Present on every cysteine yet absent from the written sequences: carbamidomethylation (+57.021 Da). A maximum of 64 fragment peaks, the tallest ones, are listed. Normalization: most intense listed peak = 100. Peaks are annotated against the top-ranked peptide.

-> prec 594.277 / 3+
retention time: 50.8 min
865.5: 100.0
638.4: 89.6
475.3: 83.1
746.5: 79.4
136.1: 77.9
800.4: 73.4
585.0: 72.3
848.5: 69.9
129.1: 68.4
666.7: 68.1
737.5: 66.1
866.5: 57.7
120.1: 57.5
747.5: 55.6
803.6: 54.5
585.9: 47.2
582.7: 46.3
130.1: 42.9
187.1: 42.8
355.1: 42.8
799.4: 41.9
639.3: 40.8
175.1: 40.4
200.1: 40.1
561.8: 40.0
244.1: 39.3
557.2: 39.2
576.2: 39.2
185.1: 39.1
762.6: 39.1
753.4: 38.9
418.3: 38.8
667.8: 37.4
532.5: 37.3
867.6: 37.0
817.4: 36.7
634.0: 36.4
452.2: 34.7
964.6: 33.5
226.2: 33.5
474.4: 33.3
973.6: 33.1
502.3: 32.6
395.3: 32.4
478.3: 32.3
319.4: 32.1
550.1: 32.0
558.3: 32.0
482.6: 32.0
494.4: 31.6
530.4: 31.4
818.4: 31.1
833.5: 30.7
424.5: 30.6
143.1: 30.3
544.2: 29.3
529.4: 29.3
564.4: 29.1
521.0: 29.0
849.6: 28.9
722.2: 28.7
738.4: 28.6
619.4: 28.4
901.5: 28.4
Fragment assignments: 319.4 y3 | 418.3 y4 | 475.3 y5 | 638.4 y6 | 737.5 y7 | 865.5 y8 | 964.6 y9 | 244.1 b2 | 817.4 b8 | 129.1 y1-H2O | 136.1 immonium Y | 639.3 y6 isotope | 738.4 y7 isotope | 866.5 y8 isotope
Likeliest peptide: ENEMAGNAVQVYGVGDK, almost certain
PTMs: none
Chemical formula: C74H117N21O28S
Theoretical neutral mass: 1779.8098 Da
Bond coverage: 8 of 16
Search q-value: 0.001
Source protein: ATP synthase subunit gamma, mitochondrial (TGME49_231910, A0A125YUH1)
Protein positions: 134-150
Observed mass: 1779.809 Da
Stretches of unproven order: E1-N2, E3-A8, G15-K17

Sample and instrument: Sample species: Toxoplasma gondii. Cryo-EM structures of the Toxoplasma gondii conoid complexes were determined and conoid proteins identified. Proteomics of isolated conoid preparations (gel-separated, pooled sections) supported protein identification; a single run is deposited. Digestion of the proteins employed trypsin. The mass spectrometer used for acquisition was Orbitrap Eclipse. Fragment tolerance: 0.5 m/z.